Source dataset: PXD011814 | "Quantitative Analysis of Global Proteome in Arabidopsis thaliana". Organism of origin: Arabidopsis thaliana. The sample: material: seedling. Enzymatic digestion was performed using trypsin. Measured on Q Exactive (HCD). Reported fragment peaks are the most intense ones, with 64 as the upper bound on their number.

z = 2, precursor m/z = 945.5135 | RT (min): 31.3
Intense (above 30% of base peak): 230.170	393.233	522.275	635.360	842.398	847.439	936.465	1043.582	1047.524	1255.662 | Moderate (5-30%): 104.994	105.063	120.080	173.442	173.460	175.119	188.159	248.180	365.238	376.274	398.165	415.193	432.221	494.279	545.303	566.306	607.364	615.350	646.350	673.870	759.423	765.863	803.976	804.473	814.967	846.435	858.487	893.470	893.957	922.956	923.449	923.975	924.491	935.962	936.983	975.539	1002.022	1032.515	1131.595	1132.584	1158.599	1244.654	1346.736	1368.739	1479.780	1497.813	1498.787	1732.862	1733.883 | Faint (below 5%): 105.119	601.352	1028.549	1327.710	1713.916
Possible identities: {"(tmt)-YELPDGQVITIGAER": 0.99}
Chemical formula: C81[13C]4H137N20[15N]O27
Explained intensity: 59%
Cleavages seen: 11 of 14
Precursor neutral mass: 1889.012 Da
Order not fixed by the main ion series: G6-Q7, G12-E14
Fragment annotation:
- 175.119: y1
- 432.221: y4
- 545.303: y5
- 646.350: y6
- 1043.582: y10
- 1158.599: y11
- 1255.662: y12
- 1368.739: y13
- 393.233: b1
- 522.275: b2
- 635.360: b3
- 847.439: b5
- 1032.515: b7
- 1131.595: b8
- 415.193: y4-NH3
- 1479.780: y14-H2O
- 1327.710: b10-H2O
- 1498.787: b12-NH3
- 365.238: a1
- 494.279: a2
- 607.364: a3
- 398.165: int. PDGQ
- 230.170: cleaved tag